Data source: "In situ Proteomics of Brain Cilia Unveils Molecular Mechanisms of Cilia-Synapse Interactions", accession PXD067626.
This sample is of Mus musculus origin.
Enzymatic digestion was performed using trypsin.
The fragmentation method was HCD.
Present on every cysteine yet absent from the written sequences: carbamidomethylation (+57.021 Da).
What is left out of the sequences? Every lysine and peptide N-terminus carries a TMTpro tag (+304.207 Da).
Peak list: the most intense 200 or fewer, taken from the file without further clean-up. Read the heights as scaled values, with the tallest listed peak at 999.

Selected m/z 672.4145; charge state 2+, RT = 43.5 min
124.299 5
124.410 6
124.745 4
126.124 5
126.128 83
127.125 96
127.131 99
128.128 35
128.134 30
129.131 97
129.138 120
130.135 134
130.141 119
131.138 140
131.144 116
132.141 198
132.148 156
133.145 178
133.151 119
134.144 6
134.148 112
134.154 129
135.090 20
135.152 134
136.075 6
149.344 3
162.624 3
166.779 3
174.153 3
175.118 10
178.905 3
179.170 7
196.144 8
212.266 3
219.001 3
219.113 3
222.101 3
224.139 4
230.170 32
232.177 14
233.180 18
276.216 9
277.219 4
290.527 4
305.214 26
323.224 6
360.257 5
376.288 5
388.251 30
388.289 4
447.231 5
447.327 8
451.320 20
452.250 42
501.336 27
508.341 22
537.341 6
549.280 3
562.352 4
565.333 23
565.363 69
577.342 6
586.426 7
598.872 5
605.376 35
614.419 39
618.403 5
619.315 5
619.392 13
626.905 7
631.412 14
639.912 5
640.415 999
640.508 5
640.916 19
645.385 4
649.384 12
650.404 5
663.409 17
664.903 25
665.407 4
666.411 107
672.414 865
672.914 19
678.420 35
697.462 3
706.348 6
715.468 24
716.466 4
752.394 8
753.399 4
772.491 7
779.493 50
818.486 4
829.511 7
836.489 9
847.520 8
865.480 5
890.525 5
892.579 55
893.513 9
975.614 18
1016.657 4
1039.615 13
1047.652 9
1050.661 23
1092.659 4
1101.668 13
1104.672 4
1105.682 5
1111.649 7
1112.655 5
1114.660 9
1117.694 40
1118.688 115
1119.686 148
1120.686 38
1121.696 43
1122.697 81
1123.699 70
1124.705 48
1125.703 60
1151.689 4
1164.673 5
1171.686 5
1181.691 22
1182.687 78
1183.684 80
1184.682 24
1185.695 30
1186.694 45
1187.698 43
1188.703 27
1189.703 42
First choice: M(ox)LLTGGK (prob. 0.99)
Elemental formula: C47[13C]14H108N10[15N]4O16S
Theoretical neutral mass: 1342.8140 Da
Precursor mass error: +0.4 ppm
Share of listed intensity explained: 74%
Cleavages seen: 6 of 6
Protein's organism: Mus musculus
Observed mass: 1342.814 Da
Residues whose order the peaks leave open: none
Assignments: parent-CH4SO^2 at 640.415, parent^2 at 672.414, reporter at 132.141, reporter at 133.145, reporter at 132.148, reporter at 131.138, reporter at 130.135, reporter at 135.152, reporter at 134.154, reporter at 129.138, reporter at 133.151, reporter at 130.141, reporter at 131.144, reporter at 134.148, y_4 at 666.411, reporter at 127.131, reporter at 129.131, reporter at 127.125, reporter at 126.128, y_3 at 565.363, y_6 at 892.579, y_5 at 779.493, b_1 at 452.250, b_3-CH4SO at 614.419, reporter at 128.128, b_3 at 678.420, reporter at 128.134, b_2-CH4SO at 501.336, whole tag at 305.214, b_4-CH4SO at 715.468, b_2 at 565.333, y_2 at 508.341, y_1 at 451.320, parent-CH4SO^2 M+1 at 640.916, parent^2 M+1 at 672.914, parent-H2O^2 at 663.409, y_4-NH3 at 649.384, b_6 at 893.513, b_5 at 836.489, b_6-CH4SO at 829.511, b_5-CH4SO at 772.491, reporter at 134.144, a_2 at 537.341, reporter at 126.124, b_4-CH4SO M+1 at 716.466